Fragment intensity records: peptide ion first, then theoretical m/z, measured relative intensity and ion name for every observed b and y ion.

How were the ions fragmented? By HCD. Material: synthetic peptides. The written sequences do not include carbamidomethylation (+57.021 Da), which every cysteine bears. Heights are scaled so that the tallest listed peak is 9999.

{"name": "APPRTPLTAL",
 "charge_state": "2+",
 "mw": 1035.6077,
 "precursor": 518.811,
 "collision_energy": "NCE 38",
 "mzs": [132.102, 169.097, 203.139, 262.153, 266.150, 304.187, 310.679, 367.221, 417.745, 422.251, 453.264, 483.293, 514.324, 523.299, 615.371, 733.436, 771.472, 834.483, 868.525, 905.520, 965.578],
 "intensities": [4951, 2934, 3842, 147, 111, 341, 557, 331, 941, 1064, 118, 282, 338, 1247, 134, 3117, 396, 2727, 9999, 1341, 463],
 "annotation": ["y1", "b2", "y2", "b5 2+", "b3", "y3", "b6 2+", "b7 2+", "b8 2+", "b4", "b9 2+", "y9 2+", "y5", "b5", "y6", "b7", "y7", "b8", "y8", "b9", "y9"]}

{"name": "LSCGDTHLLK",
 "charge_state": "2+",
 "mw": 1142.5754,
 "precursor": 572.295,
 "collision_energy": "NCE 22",
 "mzs": [147.113, 201.123, 260.197, 361.154, 373.281, 472.237, 510.340, 515.753, 533.202, 611.388, 726.414, 771.309, 783.436, 884.393, 943.467, 997.477, 1030.499],
 "intensities": [1468, 2082, 1061, 190, 270, 9999, 234, 8114, 189, 868, 531, 282, 3632, 1135, 4531, 1914, 2203],
 "annotation": ["y1", "b2", "y2", "b3", "y3", "y8 2+", "y4", "y9 2+", "b5", "y5", "y6", "b7", "y7", "b8", "y8", "b9", "y9"]}

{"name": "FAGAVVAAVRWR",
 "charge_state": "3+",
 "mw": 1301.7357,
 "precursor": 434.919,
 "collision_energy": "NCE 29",
 "mzs": [175.119, 219.113, 276.134, 344.206, 347.171, 361.198, 379.725, 429.259, 478.793, 514.312, 517.299, 542.822, 578.341, 616.368, 687.405, 758.442, 857.510],
 "intensities": [551, 2484, 341, 57, 35, 90, 214, 767, 925, 546, 35, 9999, 4970, 55, 87, 214, 111],
 "annotation": ["y1", "b2", "b3", "y5 2+", "b4", "y2", "y6 2+", "y7 2+", "y8 2+", "y9 2+", "y3", "y10 2+", "y11 2+", "y4", "y5", "y6", "y7"]}

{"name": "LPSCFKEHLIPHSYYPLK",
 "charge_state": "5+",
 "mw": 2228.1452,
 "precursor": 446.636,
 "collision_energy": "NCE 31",
 "mzs": [147.113, 211.144, 260.197, 357.250, 454.237, 487.255, 500.239, 502.764, 516.266, 520.313, 556.781, 559.306, 591.323, 644.666, 673.677, 683.376, 684.377, 770.408, 907.467, 999.472, 1004.520, 1112.556],
 "intensities": [8632, 2190, 1997, 9999, 2457, 388, 4704, 5703, 436, 4338, 3159, 263, 830, 290, 911, 1548, 1340, 5956, 1396, 413, 4392, 1717],
 "annotation": ["y1", "b2", "y2", "y3", "y7 2+", "b12 3+", "b8 2+", "y8 2+", "b13 3+", "y4", "b9 2+", "y9 2+", "y14 3+", "y15 3+", "y16 3+", "y5", "y11 2+", "y6", "y7", "b8", "y8", "b9"]}

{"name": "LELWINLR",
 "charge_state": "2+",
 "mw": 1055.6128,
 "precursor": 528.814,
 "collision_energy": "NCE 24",
 "mzs": [175.119, 243.134, 356.218, 402.246, 515.330, 542.297, 701.409, 814.493, 943.536],
 "intensities": [792, 8940, 3266, 1286, 9999, 1172, 7172, 3906, 1247],
 "annotation": ["y1", "b2", "b3", "y3", "y4", "b4", "y5", "y6", "y7"]}